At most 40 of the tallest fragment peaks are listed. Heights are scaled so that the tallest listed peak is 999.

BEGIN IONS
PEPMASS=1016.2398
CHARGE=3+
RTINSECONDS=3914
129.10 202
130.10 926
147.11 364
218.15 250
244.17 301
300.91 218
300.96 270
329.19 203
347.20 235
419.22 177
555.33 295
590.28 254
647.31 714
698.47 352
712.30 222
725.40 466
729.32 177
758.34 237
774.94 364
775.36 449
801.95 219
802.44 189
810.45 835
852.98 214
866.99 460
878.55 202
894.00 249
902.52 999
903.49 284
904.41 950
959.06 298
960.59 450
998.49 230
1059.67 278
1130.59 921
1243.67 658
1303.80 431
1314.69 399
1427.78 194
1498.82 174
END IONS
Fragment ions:
* 902.52 = b_17^2+
* 904.41 = y_8
* 1130.59 = y_10
* 810.45 = b_15^2+
* 647.31 = y_6
* 1243.67 = y_11
* 725.40 = b_13^2+
* 866.99 = b_16^2+
* 775.36 = y_7
* 774.94 = b_14^2+
* 147.11 = y_1
* 959.06 = b_18^2+
* 555.33 = b_5
* 590.28 = y_5
* 218.15 = y_2
* 894.00 = b_17-17^2+
* 758.34 = y_7-17
* 347.20 = y_3
* 801.95 = b_15-17^2+
* 329.19 = y_3-18
* 129.10 = y_1-18
* 878.55 = b_8
* 1498.82 = y_14
Rank 1: EIGRVPLLNAQEEVALALLIEQGDQEAK (prob. 0.90)
Modified residues: none | Formula: C133H224N36O45 | Theoretical neutral mass: 3045.6346 Da | Error: +20.6 ppm | Backbone bonds with an ion: 15 of 27 | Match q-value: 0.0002 | Taxon: Carnobacterium maltaromaticum | Residues whose order the peaks leave open: E1-V5, P6-L8, N9-E13, D24-Q25

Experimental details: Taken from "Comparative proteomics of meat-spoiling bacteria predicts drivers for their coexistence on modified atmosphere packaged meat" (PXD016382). Sample details: material: bacterial cells; medium: meat simulation medium; time: exponential growth phase. enzyme=trypsin. Precursors were fragmented using HCD; instrument: Q Exactive HF-X.